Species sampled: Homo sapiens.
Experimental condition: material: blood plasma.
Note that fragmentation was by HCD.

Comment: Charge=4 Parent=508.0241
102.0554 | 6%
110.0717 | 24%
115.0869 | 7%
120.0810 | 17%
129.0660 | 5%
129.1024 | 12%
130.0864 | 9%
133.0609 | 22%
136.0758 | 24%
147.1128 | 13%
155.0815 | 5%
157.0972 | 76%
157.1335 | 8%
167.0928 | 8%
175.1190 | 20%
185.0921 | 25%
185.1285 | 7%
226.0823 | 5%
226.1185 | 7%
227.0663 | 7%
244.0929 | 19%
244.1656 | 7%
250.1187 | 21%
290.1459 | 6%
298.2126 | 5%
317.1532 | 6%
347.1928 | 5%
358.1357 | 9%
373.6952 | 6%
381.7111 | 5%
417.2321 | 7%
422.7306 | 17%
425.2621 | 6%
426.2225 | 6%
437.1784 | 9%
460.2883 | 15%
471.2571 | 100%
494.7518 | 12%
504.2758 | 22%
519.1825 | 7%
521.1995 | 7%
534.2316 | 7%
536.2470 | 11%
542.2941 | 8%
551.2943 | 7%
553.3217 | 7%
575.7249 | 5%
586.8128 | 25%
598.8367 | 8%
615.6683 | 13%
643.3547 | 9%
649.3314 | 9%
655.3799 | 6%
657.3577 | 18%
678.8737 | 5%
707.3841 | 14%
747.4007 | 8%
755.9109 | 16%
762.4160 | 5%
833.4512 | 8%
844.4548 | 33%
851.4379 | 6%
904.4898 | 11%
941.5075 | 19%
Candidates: {"SPPDSHVLLAAPPGHQLHR": "99%"}
Mods: none | Chemical formula: C90H141N29O25 | Bond coverage: 10 of 18 | From protein: Alpha-2-HS-glycoprotein (AHSG, P02765) | Position in protein: 293-311 | Organism: Homo sapiens | Observed mass: 2028.067 Da
Fragment assignments: 110.0717: Imm-H; 155.0815: internal PG; 157.0972: a2; 157.1335: internal LA-CO; 175.1190: y1; 185.0921: b2; 185.1285: internal LA; 298.2126: internal LLA; 422.7306: y7^2; 425.2621: y3; 437.1784: internal PDSH; 471.2571: y8^2; 534.2316: internal PPDSH; 536.2470: internal PDSHV; 542.2941: y10^2; 553.3217: y4; 598.8367: y11^2; 615.6683: y17^3; 649.3314: internal PDSHVL; 655.3799: y12^2; 747.4007: y6; 844.4548: y7; 941.5075: y8